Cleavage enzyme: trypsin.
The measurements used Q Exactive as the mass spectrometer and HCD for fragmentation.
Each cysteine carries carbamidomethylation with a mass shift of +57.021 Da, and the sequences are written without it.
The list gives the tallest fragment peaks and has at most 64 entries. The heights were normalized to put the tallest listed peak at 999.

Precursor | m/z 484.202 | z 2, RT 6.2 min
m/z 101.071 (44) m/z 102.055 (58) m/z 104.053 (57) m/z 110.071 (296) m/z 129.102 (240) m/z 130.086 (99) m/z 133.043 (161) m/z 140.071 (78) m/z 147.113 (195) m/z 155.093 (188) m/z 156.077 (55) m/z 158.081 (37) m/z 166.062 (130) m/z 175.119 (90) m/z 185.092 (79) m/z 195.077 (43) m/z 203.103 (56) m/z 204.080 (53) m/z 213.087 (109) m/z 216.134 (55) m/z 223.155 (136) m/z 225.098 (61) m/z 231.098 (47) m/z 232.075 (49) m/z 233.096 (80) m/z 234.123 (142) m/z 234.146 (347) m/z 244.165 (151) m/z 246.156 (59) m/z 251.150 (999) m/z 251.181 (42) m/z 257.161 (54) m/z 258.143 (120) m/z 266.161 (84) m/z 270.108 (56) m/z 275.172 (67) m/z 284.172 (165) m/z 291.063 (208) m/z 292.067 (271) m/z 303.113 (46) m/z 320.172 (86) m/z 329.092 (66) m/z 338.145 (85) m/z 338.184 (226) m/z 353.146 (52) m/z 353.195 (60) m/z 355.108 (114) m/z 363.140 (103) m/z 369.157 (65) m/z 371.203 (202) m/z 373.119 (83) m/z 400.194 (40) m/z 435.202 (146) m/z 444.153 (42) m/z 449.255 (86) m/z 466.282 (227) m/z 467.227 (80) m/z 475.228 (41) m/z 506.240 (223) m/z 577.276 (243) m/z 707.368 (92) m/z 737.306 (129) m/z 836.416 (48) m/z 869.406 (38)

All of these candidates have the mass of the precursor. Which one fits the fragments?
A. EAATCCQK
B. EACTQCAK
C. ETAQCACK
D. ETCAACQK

Option D, ETCAACQK. A count of matched b and y ions gives 3 for A, 2 for B, 4 for C and 8 for D.

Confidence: 0.99
Ion assignments: y5 577.28 | y1-H2O 129.10 | y4 506.24 | y1 147.11 | immonium C(cam) 133.04 | y3 435.20 | y6 737.31 | y2-NH3 258.14 | b2-H2O 213.09 | y1-NH3 130.09 | b3-H2O 373.12 | y2 275.17 | y6²⁺ 369.16 | a1 102.06 | a2 203.10 | y2-H2O 257.16 | b2 231.10 | internal-CAA 303.11 | immonium Q 101.07 | b4-H2O 444.15